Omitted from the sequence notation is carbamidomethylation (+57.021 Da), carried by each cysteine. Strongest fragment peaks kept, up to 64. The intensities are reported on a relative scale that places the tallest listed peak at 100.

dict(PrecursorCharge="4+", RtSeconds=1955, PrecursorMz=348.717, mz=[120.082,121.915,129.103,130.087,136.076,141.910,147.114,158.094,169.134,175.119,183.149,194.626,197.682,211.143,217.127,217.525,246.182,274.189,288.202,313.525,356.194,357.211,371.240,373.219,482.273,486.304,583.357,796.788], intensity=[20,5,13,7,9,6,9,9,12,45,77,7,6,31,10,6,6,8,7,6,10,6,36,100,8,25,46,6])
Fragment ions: y(1) = 175.119 | y(2) = 274.189 | y(3) = 371.240 | y(1)-NH3 = 158.094 | y(4)-H2O = 482.273
Proposed sequence: KRPLLQGVEPVR [90%]
Chemical formula: C62H110N20O16
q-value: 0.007
Species: Proteus mirabilis
Neutral mass: 1390.839 Da
Order not fixed by the main ion series: K1-E9

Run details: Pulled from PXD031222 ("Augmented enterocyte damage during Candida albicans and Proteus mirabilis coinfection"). Species listed for the study: Candida albicans and Proteus mirabilis HI4320. enzyme=trypsin. MS instrument: Q Exactive HF.